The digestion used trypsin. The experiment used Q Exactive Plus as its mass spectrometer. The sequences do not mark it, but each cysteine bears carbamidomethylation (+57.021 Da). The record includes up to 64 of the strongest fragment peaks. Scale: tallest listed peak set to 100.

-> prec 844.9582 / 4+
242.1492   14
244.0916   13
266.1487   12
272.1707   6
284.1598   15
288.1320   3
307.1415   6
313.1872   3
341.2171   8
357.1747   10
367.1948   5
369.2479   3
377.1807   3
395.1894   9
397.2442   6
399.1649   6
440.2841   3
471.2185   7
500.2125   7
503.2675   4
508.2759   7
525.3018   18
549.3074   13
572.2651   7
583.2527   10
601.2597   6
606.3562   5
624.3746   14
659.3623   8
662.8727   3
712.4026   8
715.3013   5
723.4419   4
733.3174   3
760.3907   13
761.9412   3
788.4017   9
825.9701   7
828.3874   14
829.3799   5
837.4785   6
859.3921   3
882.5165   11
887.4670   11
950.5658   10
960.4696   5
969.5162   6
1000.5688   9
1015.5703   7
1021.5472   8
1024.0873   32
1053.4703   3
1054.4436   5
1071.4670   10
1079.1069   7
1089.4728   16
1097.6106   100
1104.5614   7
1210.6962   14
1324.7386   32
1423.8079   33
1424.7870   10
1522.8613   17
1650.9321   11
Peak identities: 242.1492: internal IQ, 244.0916: internal NE, 266.1487: internal PSV-H2O, 284.1598: internal PSV, 288.1320: internal TW, 307.1415: y(2), 313.1872: internal VVN, 341.2171: internal VLQ, 357.1747: internal INE, 397.2442: internal PSVL, 399.1649: b(3)-H2O, 440.2841: internal VLQV, 471.2185: internal NINE, 500.2125: b(4)-H2O, 503.2675: y(4), 525.3018: internal PSVLQ, 549.3074: y(9)++, 601.2597: b(5)-H2O, 624.3746: internal PSVLQV, 659.3623: y(5), 662.8727: y(11)++, 712.4026: y(12)++, 715.3013: b(6)-H2O, 733.3174: b(6), 761.9412: y(13)++, 788.4017: y(6), 825.9701: y(14)++, 828.3874: b(7)-H2O, 829.3799: b(7)-NH3, 882.5165: y(15)++, 887.4670: y(7), 1000.5688: y(8), 1015.5703: y(18)-NH3++, 1024.0873: y(18)++, 1071.4670: b(9)-H2O, 1079.1069: y(19)-H2O++, 1089.4728: b(9), 1097.6106: y(9), 1210.6962: y(10), 1324.7386: y(11), 1423.8079: y(12), 1522.8613: y(13), 1650.9321: y(14)
Candidates:
1) ETWTTNINEIQPSVLQVVNLPIVERPVCK, probability 90%
Modified residues: only the fixed ones
Theoretical neutral mass: 3375.7861 Da
Precursor error: +5.2 ppm
Share of listed intensity explained: 80%
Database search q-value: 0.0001